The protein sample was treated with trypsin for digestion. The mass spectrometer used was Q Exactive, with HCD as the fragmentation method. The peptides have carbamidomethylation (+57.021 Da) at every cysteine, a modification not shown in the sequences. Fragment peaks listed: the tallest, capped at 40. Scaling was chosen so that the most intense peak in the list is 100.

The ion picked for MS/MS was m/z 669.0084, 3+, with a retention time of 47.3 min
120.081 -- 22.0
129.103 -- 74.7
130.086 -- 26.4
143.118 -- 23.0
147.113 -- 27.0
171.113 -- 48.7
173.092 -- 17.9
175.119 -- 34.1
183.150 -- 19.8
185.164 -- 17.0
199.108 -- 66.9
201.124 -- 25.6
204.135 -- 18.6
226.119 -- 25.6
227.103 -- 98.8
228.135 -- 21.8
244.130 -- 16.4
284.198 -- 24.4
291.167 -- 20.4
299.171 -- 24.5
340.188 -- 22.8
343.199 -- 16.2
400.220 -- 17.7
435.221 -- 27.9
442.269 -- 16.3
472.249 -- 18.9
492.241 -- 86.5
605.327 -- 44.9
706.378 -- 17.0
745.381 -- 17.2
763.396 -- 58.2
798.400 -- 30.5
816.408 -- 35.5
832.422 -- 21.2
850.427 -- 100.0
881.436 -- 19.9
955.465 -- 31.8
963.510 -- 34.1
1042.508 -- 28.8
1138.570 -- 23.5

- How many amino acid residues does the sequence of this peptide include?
  21 residues long.

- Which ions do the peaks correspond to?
  129.103 is y1-H2O; 130.086 is y1-NH3; 143.118 is int(LG-CO); 147.113 is y1; 171.113 is int(LG); 173.092 is int(TA); 199.108 is int(TP); 201.124 is a2; 204.135 is y2; 227.103 is int(PE); 228.135 is int(LGG); 244.130 is int(DK); 291.167 is y3; 340.188 is b3-NH3; 435.221 is y5; 492.241 is y6; 605.327 is y7; 706.378 is y8; 745.381 is y9-H2O; 763.396 is y9; 798.400 is b8-H2O; 816.408 is b8; 832.422 is y10-H2O; 850.427 is y10; 963.510 is y11; 1042.508 is b10; 1138.570 is b11-NH3

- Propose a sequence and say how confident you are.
  IDKADTATPEISGTLGGSSGK
Confidence: confident

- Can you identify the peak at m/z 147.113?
  m/z 147.113 is identified as y1, representing the last residue (K), charge 1+.

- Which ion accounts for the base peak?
  Ion: y10. m/z: 850.427. Corresponds to the last 10 residues (SGTLGGSSGK), charge 1+.

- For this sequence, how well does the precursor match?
  Taking 669.0077 as the calculated m/z, the error equals +1.1 ppm.